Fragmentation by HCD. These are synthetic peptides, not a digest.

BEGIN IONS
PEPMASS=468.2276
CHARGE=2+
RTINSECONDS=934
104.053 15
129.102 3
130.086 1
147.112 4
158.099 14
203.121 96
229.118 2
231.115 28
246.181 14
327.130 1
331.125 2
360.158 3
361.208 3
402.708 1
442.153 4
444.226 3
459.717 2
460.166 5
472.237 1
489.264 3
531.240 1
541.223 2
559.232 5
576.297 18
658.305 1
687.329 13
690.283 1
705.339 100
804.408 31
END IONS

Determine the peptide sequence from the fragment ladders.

The precursor m/z of 468.2276 at charge 2+ translates to a neutral mass of 934.441 Da.

y series | from C-terminus | start H2O + H+ (19.018):
y1 147.112: +128.094 = K
y2 246.181: +99.069 = V
y3 361.208: +115.027 = D
y4 489.264: +128.056 = Q
y5 576.297: +87.033 = S
y6 705.339: +129.042 = E
y7 804.408: +99.069 = V
From the last y ion up to MH+: 131.04 = M

From the N-terminus, the b series, with one proton (1.007) as its origin:
b2 231.115: +230.108 = perhaps E + T, or M + V (order unknown)
b3 360.158: +129.043 = E

It matches MVESQDVK, which is 934.443 Da by calculation.

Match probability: 99%
Explained peaks:
104.053 → imm M
129.102 → y1-H2O
130.086 → y1-NH3
147.112 → y1
203.121 → a2
229.118 → internal-VE
231.115 → b2
246.181 → y2
331.125 → internal-SQD
360.158 → b3
361.208 → y3
402.708 → y7²⁺
459.717 → precursor-NH3²⁺
460.166 → internal-ESQD
472.237 → y4-NH3
489.264 → y4
576.297 → y5
687.329 → y6-H2O
705.339 → y6
804.408 → y7